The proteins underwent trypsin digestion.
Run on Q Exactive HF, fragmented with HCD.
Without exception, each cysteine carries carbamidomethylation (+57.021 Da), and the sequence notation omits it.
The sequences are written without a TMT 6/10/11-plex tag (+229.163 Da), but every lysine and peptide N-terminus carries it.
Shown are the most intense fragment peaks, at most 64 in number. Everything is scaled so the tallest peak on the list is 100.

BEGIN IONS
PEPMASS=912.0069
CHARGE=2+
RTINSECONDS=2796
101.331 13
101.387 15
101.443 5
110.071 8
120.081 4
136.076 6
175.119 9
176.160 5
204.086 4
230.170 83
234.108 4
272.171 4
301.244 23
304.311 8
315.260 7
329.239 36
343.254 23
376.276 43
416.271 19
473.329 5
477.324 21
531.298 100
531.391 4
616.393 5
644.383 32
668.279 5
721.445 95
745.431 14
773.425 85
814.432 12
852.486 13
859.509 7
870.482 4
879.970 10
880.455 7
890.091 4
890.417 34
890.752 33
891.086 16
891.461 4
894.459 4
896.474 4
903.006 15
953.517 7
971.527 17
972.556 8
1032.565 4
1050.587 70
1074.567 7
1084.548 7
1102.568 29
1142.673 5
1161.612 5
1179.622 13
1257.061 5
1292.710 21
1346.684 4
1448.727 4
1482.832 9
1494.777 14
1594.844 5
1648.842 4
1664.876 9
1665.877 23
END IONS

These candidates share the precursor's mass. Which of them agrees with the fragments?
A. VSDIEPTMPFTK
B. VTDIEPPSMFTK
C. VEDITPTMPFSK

VSDIEPTMPFTK, listed as A. Matched b and y ions stand at 17 for A, 5 for B and 3 for C.

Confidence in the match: confident, 99%
Fragment assignments:
mz,ion
120.081,F immonium
230.170,cleaved tag
301.244,a1
329.239,b1
376.276,y1
416.271,b2
477.324,y2
531.298,b3
644.383,b4
721.445,y4
745.431,a5
773.425,b5
852.486,y5
870.482,b6
903.006,p-H2O++
971.527,b7
1050.587,y7
1074.567,a8
1084.548,b8-H2O
1102.568,b8
1161.612,y8-H2O
1179.622,y8
1292.710,y9
1346.684,b10
1494.777,y11